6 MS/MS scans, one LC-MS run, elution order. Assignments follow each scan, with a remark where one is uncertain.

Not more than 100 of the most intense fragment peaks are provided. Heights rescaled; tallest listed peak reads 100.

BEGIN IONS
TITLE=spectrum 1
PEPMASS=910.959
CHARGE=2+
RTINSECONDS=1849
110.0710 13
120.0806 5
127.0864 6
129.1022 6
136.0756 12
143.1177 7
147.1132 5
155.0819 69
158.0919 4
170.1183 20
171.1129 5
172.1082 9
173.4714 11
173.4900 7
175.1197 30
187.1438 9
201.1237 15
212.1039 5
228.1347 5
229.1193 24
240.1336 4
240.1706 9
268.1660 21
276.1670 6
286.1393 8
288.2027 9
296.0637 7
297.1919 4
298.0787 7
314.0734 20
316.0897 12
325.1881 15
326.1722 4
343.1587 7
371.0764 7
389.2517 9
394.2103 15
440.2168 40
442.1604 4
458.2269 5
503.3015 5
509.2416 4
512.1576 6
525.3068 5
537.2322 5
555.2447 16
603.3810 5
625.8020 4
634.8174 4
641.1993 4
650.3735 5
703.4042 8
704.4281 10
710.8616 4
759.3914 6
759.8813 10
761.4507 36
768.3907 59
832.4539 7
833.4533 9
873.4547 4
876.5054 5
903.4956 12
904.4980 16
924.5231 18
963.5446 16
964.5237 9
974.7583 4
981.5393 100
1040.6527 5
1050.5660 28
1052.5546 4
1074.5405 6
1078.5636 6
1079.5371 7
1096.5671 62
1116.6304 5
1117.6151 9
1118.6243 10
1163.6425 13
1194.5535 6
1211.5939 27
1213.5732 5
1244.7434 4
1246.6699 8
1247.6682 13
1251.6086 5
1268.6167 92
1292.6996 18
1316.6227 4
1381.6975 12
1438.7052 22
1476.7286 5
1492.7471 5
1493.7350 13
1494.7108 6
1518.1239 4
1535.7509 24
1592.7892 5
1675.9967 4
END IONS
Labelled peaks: 175.12 [y1 +R]; 288.20 [y2 +L]; 389.25 [y3 +T]; 603.38 [y4 +K[hydroxyisobutyryl]]; 704.43 [y5 +T]; 761.45 [y6 +G]; 924.52 [y7 +Y]; 981.54 [y8 +G]; 1096.57 [y9 +D]; 1211.59 [y10 +D]; 1268.62 [y11 +G]; 634.82 [y11²⁺]; 1381.70 [y12 +L]; 1438.71 [y13 +G]; 1535.75 [y14 +P]; 768.39 [y14²⁺]; 286.14 [b3 +GDI]; 440.22 [b5 +PG]; 158.09 [y1-NH3]; 963.54 [y8-H2O]; 964.52 [y8-NH3]; 1078.56 [y9-H2O]; 1079.54 [y9-NH3]; 1194.55 [y10-NH3]; 1251.61 [y11-NH3]; 625.80 [y11-H2O²⁺]; 710.86 [y13-H2O²⁺]; 759.39 [y14-H2O²⁺]; 759.88 [y14-NH3²⁺]; 873.45 [y16-H2O²⁺]; 127.09 [int. PG-CO]; 143.12 [int. GL-CO]; 155.08 [int. PG]; 171.11 [int. GL]; 201.12 [int. DI-CO]; 228.13 [int. GLG]; 229.12 [int. DI]; 268.17 [int. IPG]; 325.19 [int. PGLG]; 326.17 [int. DIP]; 555.24 [int. PGLGDD]; 136.08 [Imm-Y]
Matches:
  GDIPGLGDDGYGTK[hydroxyisobutyryl]TLR (probable, 90%)
Chemical formula: C78H125N21O29
Intensity explained: 65%
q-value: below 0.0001
Stretches of unproven order: G1-I3

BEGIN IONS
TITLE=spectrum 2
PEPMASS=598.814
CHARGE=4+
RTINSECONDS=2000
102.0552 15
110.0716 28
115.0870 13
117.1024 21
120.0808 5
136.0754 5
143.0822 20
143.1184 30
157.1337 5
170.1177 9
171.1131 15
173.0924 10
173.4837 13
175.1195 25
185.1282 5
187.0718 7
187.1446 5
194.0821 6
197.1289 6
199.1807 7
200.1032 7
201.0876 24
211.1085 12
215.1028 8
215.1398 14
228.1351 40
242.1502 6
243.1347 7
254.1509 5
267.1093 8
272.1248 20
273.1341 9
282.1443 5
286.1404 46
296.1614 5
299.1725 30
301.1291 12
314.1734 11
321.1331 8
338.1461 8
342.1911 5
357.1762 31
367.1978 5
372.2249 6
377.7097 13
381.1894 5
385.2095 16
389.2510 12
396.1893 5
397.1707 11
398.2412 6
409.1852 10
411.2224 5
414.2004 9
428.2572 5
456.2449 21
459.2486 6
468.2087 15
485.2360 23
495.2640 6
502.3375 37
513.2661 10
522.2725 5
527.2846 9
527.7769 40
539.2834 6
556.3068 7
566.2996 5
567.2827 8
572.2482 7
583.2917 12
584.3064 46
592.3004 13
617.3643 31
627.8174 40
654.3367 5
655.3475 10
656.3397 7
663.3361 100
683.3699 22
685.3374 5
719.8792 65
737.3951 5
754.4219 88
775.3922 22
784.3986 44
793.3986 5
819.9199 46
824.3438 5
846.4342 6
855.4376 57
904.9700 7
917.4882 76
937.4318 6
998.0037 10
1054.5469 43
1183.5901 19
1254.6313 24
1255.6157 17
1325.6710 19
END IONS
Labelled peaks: 175.12 [y1 +R]; 389.25 [y2 +K[hydroxyisobutyryl]]; 502.34 [y3 +I]; 617.36 [y4 +D]; 917.49 [y6 +YH]; 459.25 [y6²⁺]; 1054.55 [y7 +H]; 527.78 [y7²⁺]; 1183.59 [y8 +E]; 592.30 [y8²⁺]; 1254.63 [y9 +A]; 627.82 [y9²⁺]; 1325.67 [y10 +A]; 663.34 [y10²⁺]; 719.88 [y11²⁺ +L]; 784.40 [y12²⁺ +E]; 855.44 [y14²⁺ +AA]; 904.97 [y15²⁺ +V]; 998.00 [y17²⁺ +DA]; 228.14 [b2 +VQ]; 299.17 [b3 +A]; 398.24 [b4 +V]; 513.27 [b5 +D]; 584.31 [b6 +A]; 683.37 [b7 +V]; 819.92 [b16²⁺]; 372.22 [y2-NH3]; 583.29 [y8-H2O²⁺]; 654.34 [y10-H2O²⁺]; 775.39 [y12-H2O²⁺]; 846.43 [y14-H2O²⁺]; 211.11 [b2-NH3]; 282.14 [b3-NH3]; 566.30 [b6-H2O]; 567.28 [b6-NH3]; 556.31 [a6]; 115.09 [int. AA-CO]; 143.08 [int. AA]; 143.12 [int. AV-CO]; 157.13 [int. LA-CO]; 171.11 [int. AV]; 173.09 [int. AE-CO]; 185.13 [int. LA]; 187.07 [int. DA]; 200.10 [int. QA]; 201.09 [int. AE]; 215.10 [int. VD]; 215.14 [int. EL-CO]; 242.15 [int. AVA]; 243.13 [int. EL]; 267.11 [int. EH]; 272.12 [int. AAE]; 273.13 [int. HY-CO]; 286.14 [int. AVD]; 296.16 [int. AEL-H2O]; 301.13 [int. HY]; 314.17 [int. AEL]; 338.15 [int. AEH]; 357.18 [int. AVDA]; 385.21 [int. VDAV]; 409.19 [int. AAEH]; 414.20 [int. QAVD]; 102.06 [Imm-E]; 110.07 [Imm-H]; 136.08 [Imm-Y]
Matches:
  VQAVDAVAAELAAEHYHDIK[hydroxyisobutyryl]R (probable, 90%)
Chemical formula: C105H166N30O34
Intensity explained: 78%
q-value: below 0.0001
Stretches of unproven order: V1-Q2

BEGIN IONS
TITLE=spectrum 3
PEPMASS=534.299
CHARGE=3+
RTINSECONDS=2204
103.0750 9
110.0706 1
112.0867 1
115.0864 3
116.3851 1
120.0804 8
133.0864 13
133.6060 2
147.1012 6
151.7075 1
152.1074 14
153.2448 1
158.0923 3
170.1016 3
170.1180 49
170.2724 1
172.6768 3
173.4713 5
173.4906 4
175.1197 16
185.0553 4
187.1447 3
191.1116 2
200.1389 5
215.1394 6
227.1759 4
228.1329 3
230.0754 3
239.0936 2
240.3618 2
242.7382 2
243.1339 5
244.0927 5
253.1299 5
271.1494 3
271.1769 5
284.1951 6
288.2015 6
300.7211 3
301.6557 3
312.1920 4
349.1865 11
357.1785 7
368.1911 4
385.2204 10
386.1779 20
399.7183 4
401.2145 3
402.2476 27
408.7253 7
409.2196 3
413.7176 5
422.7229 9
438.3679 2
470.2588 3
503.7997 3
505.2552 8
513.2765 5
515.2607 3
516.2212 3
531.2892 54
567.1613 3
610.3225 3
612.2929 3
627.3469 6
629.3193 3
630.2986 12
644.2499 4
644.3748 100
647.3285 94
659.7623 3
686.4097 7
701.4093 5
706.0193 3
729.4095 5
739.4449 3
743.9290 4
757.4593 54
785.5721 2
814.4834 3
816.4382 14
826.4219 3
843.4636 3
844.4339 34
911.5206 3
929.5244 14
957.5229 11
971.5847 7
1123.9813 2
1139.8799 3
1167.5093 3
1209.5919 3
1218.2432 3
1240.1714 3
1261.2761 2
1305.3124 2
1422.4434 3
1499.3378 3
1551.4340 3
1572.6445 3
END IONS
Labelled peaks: 175.12 [y1 +R]; 288.20 [y2 +L]; 402.25 [y3 +N]; 531.29 [y4 +E]; 644.37 [y5 +L]; 757.46 [y6 +I]; 971.58 [y7 +K[hydroxyisobutyryl]]; 686.41 [y10²⁺ +RFP]; 230.08 [b2 +DN]; 386.18 [b3 +R]; 630.30 [b5 +FP]; 844.43 [b6 +K[hydroxyisobutyryl]]; 422.72 [b6²⁺]; 957.52 [b7 +I]; 158.09 [y1-NH3]; 271.18 [y2-NH3]; 385.22 [y3-NH3]; 513.28 [y4-H2O]; 627.35 [y5-NH3]; 739.44 [y6-H2O]; 516.22 [b4-NH3]; 612.29 [b5-H2O]; 826.42 [b6-H2O]; 413.72 [b6-H2O²⁺]; 470.26 [b7-H2O²⁺]; 816.44 [a6]; 929.52 [a7]; 200.14 [int. NL-CO]; 215.14 [int. LE-CO]; 227.18 [int. IL]; 228.13 [int. NL]; 243.13 [int. LE]; 244.09 [int. EN]; 271.15 [int. NR]; 284.20 [int. PK[hydroxyisobutyryl]-CO]; 312.19 [int. PK[hydroxyisobutyryl]]; 357.18 [int. LEN]; 112.09 [Imm-R-NH3]; 120.08 [Imm-F]
Matches:
  DNRFPK[hydroxyisobutyryl]ILENLR (probable, 90%)
Chemical formula: C71H117N21O21
Intensity explained: 58%
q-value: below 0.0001
Stretches of unproven order: D1-N2, F4-P5

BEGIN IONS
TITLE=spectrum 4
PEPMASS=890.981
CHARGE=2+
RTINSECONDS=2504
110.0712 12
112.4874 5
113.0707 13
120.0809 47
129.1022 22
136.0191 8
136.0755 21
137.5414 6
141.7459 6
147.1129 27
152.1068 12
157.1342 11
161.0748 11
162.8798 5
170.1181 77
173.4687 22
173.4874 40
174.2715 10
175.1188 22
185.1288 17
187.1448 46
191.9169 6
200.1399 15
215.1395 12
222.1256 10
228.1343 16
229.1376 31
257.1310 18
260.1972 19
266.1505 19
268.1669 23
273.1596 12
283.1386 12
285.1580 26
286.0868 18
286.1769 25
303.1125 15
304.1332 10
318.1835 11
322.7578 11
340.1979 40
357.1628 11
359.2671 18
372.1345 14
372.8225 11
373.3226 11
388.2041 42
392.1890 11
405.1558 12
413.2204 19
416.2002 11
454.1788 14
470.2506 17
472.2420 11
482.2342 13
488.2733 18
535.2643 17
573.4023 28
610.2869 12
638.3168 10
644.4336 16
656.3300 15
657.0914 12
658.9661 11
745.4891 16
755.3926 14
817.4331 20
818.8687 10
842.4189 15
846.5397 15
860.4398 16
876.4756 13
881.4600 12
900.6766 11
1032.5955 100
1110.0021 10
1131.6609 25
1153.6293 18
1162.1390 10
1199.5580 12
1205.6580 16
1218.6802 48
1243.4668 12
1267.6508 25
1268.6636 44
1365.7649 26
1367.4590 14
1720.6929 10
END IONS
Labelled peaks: 147.11 [y1 +K]; 260.20 [y2 +L]; 359.27 [y3 +V]; 573.40 [y4 +K[hydroxyisobutyryl]]; 644.43 [y5 +A]; 745.49 [y6 +T]; 846.54 [y7 +T]; 1032.60 [y9 +GE]; 1131.66 [y10 +V]; 1218.68 [y11 +S]; 1365.76 [y12 +F]; 303.11 [b4]; 416.20 [b5 +L]; 129.10 [y1-H2O]; 161.07 [a2]; 388.20 [a5]; 228.13 [int. GGL]; 318.18 [int. GLF]; 488.27 [int. TTAK[hydroxyisobutyryl]]; 120.08 [Imm-F]
Matches:
  GMGGLFSVGETTAK[hydroxyisobutyryl]VLK (probable, 90%)
Chemical formula: C79H133N19O25S
Intensity explained: 32%
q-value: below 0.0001
Stretches of unproven order: G1-G4, G9-E10

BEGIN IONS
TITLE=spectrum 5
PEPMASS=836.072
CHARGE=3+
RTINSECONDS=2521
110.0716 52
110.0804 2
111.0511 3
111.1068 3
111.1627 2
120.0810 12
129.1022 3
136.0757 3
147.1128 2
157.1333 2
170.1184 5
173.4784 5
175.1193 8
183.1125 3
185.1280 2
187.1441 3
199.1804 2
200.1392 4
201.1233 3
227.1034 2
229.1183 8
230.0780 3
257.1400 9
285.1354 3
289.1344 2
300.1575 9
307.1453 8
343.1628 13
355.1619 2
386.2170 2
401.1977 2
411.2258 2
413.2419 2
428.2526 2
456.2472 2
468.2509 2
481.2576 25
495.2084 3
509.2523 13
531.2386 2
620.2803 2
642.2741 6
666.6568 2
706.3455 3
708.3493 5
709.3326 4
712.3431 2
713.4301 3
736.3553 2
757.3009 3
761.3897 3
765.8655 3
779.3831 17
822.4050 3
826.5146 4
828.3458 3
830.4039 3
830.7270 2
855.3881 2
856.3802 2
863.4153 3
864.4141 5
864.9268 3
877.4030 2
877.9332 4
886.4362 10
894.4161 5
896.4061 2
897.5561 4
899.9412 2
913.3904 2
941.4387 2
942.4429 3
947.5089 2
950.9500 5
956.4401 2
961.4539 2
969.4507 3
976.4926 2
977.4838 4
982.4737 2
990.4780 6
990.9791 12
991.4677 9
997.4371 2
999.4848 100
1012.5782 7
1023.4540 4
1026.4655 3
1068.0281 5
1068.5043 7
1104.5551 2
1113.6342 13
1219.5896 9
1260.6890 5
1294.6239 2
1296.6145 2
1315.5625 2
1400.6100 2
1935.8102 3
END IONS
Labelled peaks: 147.11 [y1 +K]; 307.15 [y2 +C[Carbamidomethyl]]; 495.21 [y4 +GM]; 642.27 [y5 +F]; 757.30 [y6 +D]; 828.35 [y7 +A]; 941.44 [y8 +L]; 1315.56 [y10 +C[Carbamidomethyl]K[hydroxyisobutyryl]]; 855.39 [y14²⁺]; 229.12 [b2 +LD]; 343.16 [b3 +N]; 456.25 [b4 +I]; 129.10 [y1-H2O]; 289.13 [y2-H2O]; 201.12 [a2]; 428.25 [a4]; 830.40 [precursor-NH3³⁺]; 300.16 [int. LDA]; 413.24 [int. LLDA]; 110.07 [Imm-H]; 120.08 [Imm-F]
Matches:
  LDNILLDAEGHC[Carbamidomethyl]K[hydroxyisobutyryl]LADFGMC[Carbamidomethyl]K (outside chance, 35%)
  something else (favoured, 65%)

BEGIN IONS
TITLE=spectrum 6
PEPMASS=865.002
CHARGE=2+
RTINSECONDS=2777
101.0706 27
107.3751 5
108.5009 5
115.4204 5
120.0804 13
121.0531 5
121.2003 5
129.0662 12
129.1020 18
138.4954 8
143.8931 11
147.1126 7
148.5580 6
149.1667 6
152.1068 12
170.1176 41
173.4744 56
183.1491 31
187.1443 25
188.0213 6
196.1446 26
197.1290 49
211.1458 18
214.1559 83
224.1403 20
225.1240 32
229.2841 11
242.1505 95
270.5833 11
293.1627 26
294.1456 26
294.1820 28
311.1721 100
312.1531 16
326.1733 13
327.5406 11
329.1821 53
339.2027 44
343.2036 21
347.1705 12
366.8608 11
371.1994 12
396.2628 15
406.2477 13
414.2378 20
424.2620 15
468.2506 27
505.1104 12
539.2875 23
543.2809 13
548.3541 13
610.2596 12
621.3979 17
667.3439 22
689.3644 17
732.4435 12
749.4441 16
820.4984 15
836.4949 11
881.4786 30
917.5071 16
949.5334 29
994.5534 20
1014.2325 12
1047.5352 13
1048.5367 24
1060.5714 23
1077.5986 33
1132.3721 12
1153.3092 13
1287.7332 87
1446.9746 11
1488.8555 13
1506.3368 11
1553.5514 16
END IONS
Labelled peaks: 147.11 [y1 +K]; 294.18 [y2 +F]; 621.40 [y4 +K[hydroxyisobutyryl]I]; 820.50 [y6 +AQ]; 949.53 [y7 +E]; 1077.60 [y8 +Q]; 1287.73 [y10 +PL]; 242.15 [b2 +QL]; 329.18 [b3 +S]; 129.10 [y1-H2O]; 1060.57 [y8-NH3]; 224.14 [b2-H2O]; 225.12 [b2-NH3]; 311.17 [b3-H2O]; 312.15 [b3-NH3]; 424.26 [b4-H2O]; 101.07 [a1]; 214.16 [a2]; 183.15 [int. LP-CO]; 211.15 [int. LP]; 339.20 [int. PLQ]; 414.24 [int. AQK[hydroxyisobutyryl]]; 539.29 [int. PLQEA]; 543.28 [int. EAQK[hydroxyisobutyryl]]; 667.34 [int. PLQEAQ]; 120.08 [Imm-F]
Matches:
  QLSLPLQEAQK[hydroxyisobutyryl]IFK (probable, 90%)
Chemical formula: C80H133N19O23
Intensity explained: 53%
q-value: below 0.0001
Stretches of unproven order: Q1-L2, P5-L6, A9-Q10, K11-I12

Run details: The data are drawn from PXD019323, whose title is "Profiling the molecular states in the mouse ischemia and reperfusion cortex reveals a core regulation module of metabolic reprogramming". The sample under study is from Mus musculus. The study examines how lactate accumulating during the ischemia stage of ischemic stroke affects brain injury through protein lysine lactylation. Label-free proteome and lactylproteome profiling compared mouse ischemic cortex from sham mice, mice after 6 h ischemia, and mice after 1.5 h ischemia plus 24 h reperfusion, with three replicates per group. For digestion, trypsin was used. Measured on Q Exactive Plus (HCD).